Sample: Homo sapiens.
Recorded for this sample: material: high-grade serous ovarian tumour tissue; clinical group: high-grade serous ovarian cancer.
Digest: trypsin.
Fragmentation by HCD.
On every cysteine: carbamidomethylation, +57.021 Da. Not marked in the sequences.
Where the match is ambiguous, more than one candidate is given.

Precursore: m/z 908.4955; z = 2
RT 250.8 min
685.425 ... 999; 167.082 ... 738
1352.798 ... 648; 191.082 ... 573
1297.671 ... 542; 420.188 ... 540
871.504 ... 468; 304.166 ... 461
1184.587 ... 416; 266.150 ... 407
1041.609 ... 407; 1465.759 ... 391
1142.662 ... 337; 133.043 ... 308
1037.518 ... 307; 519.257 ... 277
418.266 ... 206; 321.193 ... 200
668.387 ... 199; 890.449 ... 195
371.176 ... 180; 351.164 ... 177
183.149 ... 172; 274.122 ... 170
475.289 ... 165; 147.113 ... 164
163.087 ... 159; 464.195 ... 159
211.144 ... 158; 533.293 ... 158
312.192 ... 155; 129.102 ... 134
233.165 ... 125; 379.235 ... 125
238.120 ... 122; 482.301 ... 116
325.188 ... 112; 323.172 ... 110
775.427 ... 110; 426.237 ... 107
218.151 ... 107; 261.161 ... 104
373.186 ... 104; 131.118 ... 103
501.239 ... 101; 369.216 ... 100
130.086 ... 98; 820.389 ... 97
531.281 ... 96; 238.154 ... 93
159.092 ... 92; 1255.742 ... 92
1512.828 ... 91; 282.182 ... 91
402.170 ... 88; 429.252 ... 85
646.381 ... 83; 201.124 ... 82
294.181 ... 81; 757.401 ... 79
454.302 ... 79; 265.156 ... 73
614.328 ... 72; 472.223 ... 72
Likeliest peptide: (carb)-FICPLTGLWPINTLK
Reliability: secure, 99%
PTMs: carbamylation on the N-terminus | Calculated monoisotopic mass: 1814.9753 Da | Organism: Homo sapiens | Order taken from the database: G7-L8, P10-I11, N12-L14
Identified fragments:
685.425 ... 999 y6+; 167.082 ... 738 unknown
1352.798 ... 648 y12+; 191.082 ... 573 b1+
1297.671 ... 542 unknown; 420.188 ... 540 unknown
871.504 ... 468 y7+; 304.166 ... 461 b2+
1184.587 ... 416 unknown; 266.150 ... 407 unknown
1041.609 ... 407 y9+; 1465.759 ... 391 unknown
1142.662 ... 337 y10+; 133.043 ... 308 immonium C(cam)
1037.518 ... 307 unknown; 519.257 ... 277 unknown
418.266 ... 206 unknown; 321.193 ... 200 unknown
668.387 ... 199 unknown; 890.449 ... 195 unknown
371.176 ... 180 internal ICP; 351.164 ... 177 unknown
183.149 ... 172 unknown; 274.122 ... 170 unknown
475.289 ... 165 y4+; 147.113 ... 164 y1+
163.087 ... 159 a1+; 464.195 ... 159 b3+
211.144 ... 158 unknown; 533.293 ... 158 unknown
312.192 ... 155 internal PLT; 129.102 ... 134 y1-H2O+
233.165 ... 125 unknown; 379.235 ... 125 unknown
238.120 ... 122 unknown; 482.301 ... 116 internal PLTGL
325.188 ... 112 internal PIN; 323.172 ... 110 unknown
775.427 ... 110 unknown; 426.237 ... 107 internal PINT
218.151 ... 107 unknown; 261.161 ... 104 unknown
373.186 ... 104 unknown; 131.118 ... 103 unknown
501.239 ... 101 unknown; 369.216 ... 100 internal PLTG
130.086 ... 98 y1-NH3+; 820.389 ... 97 unknown
531.281 ... 96 unknown; 238.154 ... 93 unknown
159.092 ... 92 immonium W; 1255.742 ... 92 y11+
1512.828 ... 91 y13+; 282.182 ... 91 unknown
402.170 ... 88 unknown; 429.252 ... 85 unknown
646.381 ... 83 unknown; 201.124 ... 82 unknown
294.181 ... 81 internal PLT-H2O; 757.401 ... 79 unknown
454.302 ... 79 unknown; 265.156 ... 73 unknown
614.328 ... 72 unknown; 472.223 ... 72 internal CPLT